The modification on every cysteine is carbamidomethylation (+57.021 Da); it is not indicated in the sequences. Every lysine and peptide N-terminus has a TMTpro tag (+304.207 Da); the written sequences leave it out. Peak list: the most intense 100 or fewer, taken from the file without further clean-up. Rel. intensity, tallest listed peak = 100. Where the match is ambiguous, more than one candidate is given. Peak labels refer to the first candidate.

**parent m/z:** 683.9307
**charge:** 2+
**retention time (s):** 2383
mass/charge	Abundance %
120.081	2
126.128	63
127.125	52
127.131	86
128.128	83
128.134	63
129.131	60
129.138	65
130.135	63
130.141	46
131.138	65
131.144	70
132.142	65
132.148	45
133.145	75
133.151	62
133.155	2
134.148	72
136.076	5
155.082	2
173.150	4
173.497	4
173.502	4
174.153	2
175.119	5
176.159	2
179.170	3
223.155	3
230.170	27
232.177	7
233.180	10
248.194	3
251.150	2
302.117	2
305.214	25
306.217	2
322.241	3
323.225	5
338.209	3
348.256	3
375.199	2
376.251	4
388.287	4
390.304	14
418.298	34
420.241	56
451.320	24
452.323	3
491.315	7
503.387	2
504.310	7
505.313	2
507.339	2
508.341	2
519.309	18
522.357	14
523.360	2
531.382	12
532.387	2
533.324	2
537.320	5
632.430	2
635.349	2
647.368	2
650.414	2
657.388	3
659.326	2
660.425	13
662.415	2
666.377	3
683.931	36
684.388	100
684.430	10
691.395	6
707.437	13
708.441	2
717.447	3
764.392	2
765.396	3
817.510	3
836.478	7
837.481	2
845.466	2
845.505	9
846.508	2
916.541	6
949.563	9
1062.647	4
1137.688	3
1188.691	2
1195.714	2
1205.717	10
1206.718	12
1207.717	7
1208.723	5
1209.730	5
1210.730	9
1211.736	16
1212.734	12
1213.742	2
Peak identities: [(451.320, "y1+ +K"), (522.357, "y2+ +A"), (707.437, "y4+ +NA"), (836.478, "y5+ +E"), (949.563, "y6+ +L"), (418.298, "b1+ +I"), (531.382, "b2+ +L"), (660.425, "b3+ +E"), (845.505, "b5+ +NA"), (916.541, "b6+ +A"), (390.304, "a1+"), (503.387, "a2+"), (632.430, "a3+"), (817.510, "a5+"), (683.931, "precursor++"), (305.214, "whole tag"), (126.128, "reporter ion"), (127.125, "reporter ion"), (127.131, "reporter ion"), (128.128, "reporter ion"), (128.134, "reporter ion"), (129.131, "reporter ion"), (129.138, "reporter ion"), (130.135, "reporter ion"), (130.141, "reporter ion"), (131.138, "reporter ion"), (131.144, "reporter ion"), (132.142, "reporter ion"), (132.148, "reporter ion"), (133.145, "reporter ion"), (133.151, "reporter ion"), (133.155, "reporter ion"), (134.148, "reporter ion"), (306.217, "whole tag 13C"), (452.323, "y1+ 13C"), (523.360, "y2+ 13C"), (532.387, "b2+ 13C"), (684.430, "precursor++ 13C"), (708.441, "y4+ 13C"), (837.481, "y5+ 13C"), (846.508, "b5+ 13C")]
Peptide: ILENAAK
Match probability: 98%
Other candidates: n/a
Modifications: only the fixed ones; Share of listed intensity explained: 75%; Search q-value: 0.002; Protein match: Origin recognition complex subunit 6 (Orc6, Q3T1K3); Species: Rattus norvegicus; Measured neutral mass: 1365.847 Da

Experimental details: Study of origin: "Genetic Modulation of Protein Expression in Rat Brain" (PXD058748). Material from Rattus norvegicus was analysed. The sample: material: whole brain. Peptides were generated by digestion with trypsin. Mass spectrometer Orbitrap Fusion, fragmentation HCD.